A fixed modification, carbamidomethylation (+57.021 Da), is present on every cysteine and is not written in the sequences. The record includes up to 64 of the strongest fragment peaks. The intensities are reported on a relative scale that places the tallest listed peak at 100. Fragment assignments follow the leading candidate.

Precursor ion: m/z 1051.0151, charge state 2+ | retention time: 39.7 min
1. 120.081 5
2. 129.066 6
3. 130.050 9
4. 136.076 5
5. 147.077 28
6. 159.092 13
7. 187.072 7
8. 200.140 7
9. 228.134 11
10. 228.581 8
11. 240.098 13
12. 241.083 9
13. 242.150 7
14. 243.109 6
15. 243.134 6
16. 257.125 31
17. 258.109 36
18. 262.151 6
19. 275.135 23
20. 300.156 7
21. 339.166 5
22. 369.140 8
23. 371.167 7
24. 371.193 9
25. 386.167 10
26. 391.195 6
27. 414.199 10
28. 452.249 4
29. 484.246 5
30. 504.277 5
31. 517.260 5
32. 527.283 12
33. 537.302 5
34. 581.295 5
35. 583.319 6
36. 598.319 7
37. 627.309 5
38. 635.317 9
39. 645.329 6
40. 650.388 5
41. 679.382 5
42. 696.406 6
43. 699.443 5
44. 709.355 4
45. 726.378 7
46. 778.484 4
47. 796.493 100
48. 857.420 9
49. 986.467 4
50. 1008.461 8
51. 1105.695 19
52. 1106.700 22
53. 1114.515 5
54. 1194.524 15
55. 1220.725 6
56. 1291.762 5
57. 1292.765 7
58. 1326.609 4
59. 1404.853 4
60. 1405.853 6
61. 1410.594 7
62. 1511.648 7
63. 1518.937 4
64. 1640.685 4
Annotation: 129.066 [y1-H2O]; 130.050 [y1-NH3]; 147.077 [y1]; 187.072 [b2]; 257.125 [y2-H2O]; 258.109 [y2-NH3]; 275.135 [y2]; 300.156 [b3]; 371.193 [int QLE]; 386.167 [y3-H2O]; 414.199 [b4]; 517.260 [y4]; 527.283 [b5]; 581.295 [b6-NH3]; 598.319 [b6]; 627.309 [y5-H2O]; 709.355 [b7-NH3]; 726.378 [b7]; 857.420 [b8]; 1114.515 [b10]; 1326.609 [b12-NH3]
Putative IDs:
  DALNLAQMQEQTLQLEQQ [near certain]
Intensity explained: 37%
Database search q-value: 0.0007
Observed mass: 2100.016 Da
Peptide ends: one end was not made by the enzyme

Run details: Material from Homo sapiens was analysed. Conditions of this sample: material: stress granule immunoprecipitate; genotype: FUS P525L; treatment: anti-GFP pull-down (GFP-G3BP1); stress: sodium arsenite 0.5 mM. enzyme=trypsin. MS2 spectra: HCD, acquired on Orbitrap Exploris 480.